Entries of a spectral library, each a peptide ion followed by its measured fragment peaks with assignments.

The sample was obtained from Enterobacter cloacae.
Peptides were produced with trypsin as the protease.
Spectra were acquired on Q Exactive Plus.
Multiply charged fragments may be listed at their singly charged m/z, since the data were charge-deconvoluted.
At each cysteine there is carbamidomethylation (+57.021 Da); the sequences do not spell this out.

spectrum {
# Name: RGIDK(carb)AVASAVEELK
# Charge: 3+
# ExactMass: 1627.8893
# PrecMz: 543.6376
1. 1300.6318 | 73
2. 1085.5962 | 61
3. 972.5760 | 71
4. 945.5266 | 106 = y9
5. 923.4728 | 145
6. 872.5379 | 82
7. 860.5141 | 82
8. 846.4581 | 543 = y8
9. 828.4410 | 80 = y8-H2O
10. 824.3982 | 164
11. 783.4530 | 165 = b7
12. 775.4224 | 550 = y7
13. 773.4802 | 172
14. 766.4250 | 102 = b7-NH3
15. 755.4573 | 119 = a7
16. 747.4171 | 999
17. 737.4324 | 305
18. 709.4366 | 100
19. 688.3959 | 334 = y6
20. 684.3804 | 755 = b6
21. 682.4294 | 121
22. 667.3555 | 463 = b6-NH3
23. 656.3890 | 85 = a6
24. 650.3669 | 130
25. 641.3768 | 70
26. 624.3483 | 536
27. 621.3624 | 133
28. 617.3524 | 209 = y5
29. 613.3431 | 442 = b5
30. 597.3387 | 64
31. 596.3154 | 182 = b5-NH3
32. 529.2997 | 110
33. 518.2833 | 120 = y4
34. 503.2953 | 158
35. 500.2814 | 66
36. 495.3068 | 78
37. 467.3065 | 73
38. 459.2689 | 281
39. 442.2436 | 161 = b4
40. 374.2121 | 369
41. 300.1552 | 66 = AVE internal
42. 284.1247 | 100
43. 278.1534 | 103
44. 260.1975 | 87 = y2
45. 253.1663 | 89
46. 229.1188 | 429
47. 217.1340 | 61
48. 215.1400 | 97
49. 201.1239 | 237
50. 187.1446 | 198
51. 185.1654 | 102
52. 185.1292 | 69
53. 183.1136 | 105
54. 175.1195 | 107
55. 171.1132 | 99
56. 159.0764 | 69
57. 157.1340 | 133
58. 147.1132 | 195 = y1
59. 143.1183 | 137
60. 136.0762 | 82
61. 130.0867 | 118 = y1-NH3
62. 129.1027 | 231 = y1-H2O
63. 127.0871 | 224
64. 120.0813 | 185
}
How sure: 0.90